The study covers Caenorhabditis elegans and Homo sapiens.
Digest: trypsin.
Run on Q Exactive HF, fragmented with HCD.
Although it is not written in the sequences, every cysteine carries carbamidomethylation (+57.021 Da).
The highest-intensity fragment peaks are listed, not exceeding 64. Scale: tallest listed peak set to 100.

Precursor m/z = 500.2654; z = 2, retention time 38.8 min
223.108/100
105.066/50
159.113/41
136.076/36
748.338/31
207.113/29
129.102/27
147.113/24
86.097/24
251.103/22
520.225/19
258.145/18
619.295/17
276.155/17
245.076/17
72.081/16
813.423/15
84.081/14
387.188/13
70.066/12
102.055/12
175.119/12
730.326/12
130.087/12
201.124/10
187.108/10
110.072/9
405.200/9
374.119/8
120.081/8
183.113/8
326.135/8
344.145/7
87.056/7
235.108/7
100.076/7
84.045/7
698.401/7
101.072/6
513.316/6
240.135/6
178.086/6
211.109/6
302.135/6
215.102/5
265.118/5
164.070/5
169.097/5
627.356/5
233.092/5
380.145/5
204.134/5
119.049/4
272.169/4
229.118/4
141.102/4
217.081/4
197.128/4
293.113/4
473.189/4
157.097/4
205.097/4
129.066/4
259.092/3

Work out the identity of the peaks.
ion	m/z
y_1+ +R	175.119
y_5+	513.316
y_6+ +N	627.356
y_7+ +A	698.401
y_8+ +D	813.423
b_2+ +SV	187.108
b_3+ +D	302.135
b_2-H2O+	169.097
a_2+	159.113
immonium P	70.066
immonium V	72.081
immonium L/I	86.097
immonium N	87.056

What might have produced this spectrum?
SVDANGPLAR
Posterior probability: 99%

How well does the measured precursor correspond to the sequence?
The computed m/z is 500.2645; the error is therefore +1.7 ppm.

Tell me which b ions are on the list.
b2 and b3.